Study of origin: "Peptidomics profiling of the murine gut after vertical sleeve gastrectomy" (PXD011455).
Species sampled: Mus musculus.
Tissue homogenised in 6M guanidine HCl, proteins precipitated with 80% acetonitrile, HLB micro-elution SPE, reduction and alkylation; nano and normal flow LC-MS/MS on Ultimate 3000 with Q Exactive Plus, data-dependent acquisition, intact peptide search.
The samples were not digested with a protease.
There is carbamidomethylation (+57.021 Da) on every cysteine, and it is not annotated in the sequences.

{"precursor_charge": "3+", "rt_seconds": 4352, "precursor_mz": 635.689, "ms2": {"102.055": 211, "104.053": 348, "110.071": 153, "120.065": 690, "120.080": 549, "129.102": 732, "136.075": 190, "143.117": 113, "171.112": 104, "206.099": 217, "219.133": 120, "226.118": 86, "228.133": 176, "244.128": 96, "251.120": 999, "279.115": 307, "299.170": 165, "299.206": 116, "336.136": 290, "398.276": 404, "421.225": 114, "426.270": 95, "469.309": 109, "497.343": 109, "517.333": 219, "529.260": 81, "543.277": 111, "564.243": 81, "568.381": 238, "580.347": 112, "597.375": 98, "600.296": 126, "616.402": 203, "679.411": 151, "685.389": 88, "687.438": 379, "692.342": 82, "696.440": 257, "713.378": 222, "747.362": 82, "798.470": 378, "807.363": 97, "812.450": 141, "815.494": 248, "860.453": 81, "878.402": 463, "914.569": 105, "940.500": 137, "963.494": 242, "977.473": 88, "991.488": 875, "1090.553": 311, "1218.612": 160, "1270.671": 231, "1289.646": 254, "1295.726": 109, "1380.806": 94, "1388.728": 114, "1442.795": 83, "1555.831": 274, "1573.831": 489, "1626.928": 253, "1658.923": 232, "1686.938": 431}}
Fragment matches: y1 +T at 120.065, y2 +V at 219.133, y5 +KGL at 517.333, y6 +V at 616.402, y7 +A at 687.438, y8 +Q at 815.494, y9 +V at 914.569, y16 at 1626.928, b2 +MF at 279.115, b3 +G at 336.136, b5 +ID at 564.243, b6 +K at 692.342, b7 +D at 807.363, b8 +A at 878.402, b9 +I at 991.488, b10 +V at 1090.553, b11 +Q at 1218.612, b12 +A at 1289.646, b13 +V at 1388.728, b15 +KG at 1573.831, b16 +L at 1686.938, y1-H2O at 102.055, y8-NH3 at 798.470, b15-H2O at 1555.831, a2 at 251.120, a9 at 963.494, a16 at 1658.923, int. GI-CO at 143.117, int. GI at 171.112, int. VQ at 228.133, int. DK at 244.128, int. VQA at 299.170, int. AVK at 299.206, int. VKGL at 398.276, immonium M at 104.053, immonium F at 120.080
Top candidate: MFGIDKDAIVQAVKGLVT [very strong]
Chemical formula: C86H145N21O25S | Matched intensity: 71% | Protein: Transketolase (Tkt, P40142) | Location: 604-621 | Organism: Mus musculus | Order not fixed by the main ion series: M1-F2, I4-D5, K14-G15